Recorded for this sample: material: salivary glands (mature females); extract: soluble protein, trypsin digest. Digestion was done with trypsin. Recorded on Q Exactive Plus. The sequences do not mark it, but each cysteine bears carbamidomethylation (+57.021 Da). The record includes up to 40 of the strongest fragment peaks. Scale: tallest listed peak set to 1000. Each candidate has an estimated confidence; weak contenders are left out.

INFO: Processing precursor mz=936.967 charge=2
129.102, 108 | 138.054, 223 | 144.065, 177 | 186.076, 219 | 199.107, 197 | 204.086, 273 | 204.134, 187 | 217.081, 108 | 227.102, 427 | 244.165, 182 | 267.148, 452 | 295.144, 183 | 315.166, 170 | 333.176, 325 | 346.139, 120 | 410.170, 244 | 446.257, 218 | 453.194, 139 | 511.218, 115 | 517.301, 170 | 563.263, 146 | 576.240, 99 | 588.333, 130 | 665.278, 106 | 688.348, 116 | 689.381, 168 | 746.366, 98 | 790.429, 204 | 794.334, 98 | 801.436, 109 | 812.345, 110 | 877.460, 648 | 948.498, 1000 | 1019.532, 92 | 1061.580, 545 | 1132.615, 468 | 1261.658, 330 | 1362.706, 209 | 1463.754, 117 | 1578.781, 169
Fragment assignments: y2 204.134 | y3 333.176 | y4 446.257 | y5 517.301 | y6 588.333 | y7 689.381 | y8 790.429 | y9 877.460 | y10 948.498 | y11 1061.580 | y12 1132.615 | y13 1261.658 | y14 1362.706 | y15 1463.754 | y16 1578.781 | b2 295.144 | b3 410.170 | b4 511.218 | b7 812.345 | y1-H2O 129.102 | y3-H2O 315.166 | b7-H2O 794.334 | a2 267.148 | internal DT 217.081
Rank 1: FFDTTEALASTTAAIEGK, probability 0.99
PTMs: none | Calculated monoisotopic mass: 1871.9153 Da | Explained intensity: 70% | Bond coverage: 15 of 17 | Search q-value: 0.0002 | Precursor neutral mass: 1871.919 Da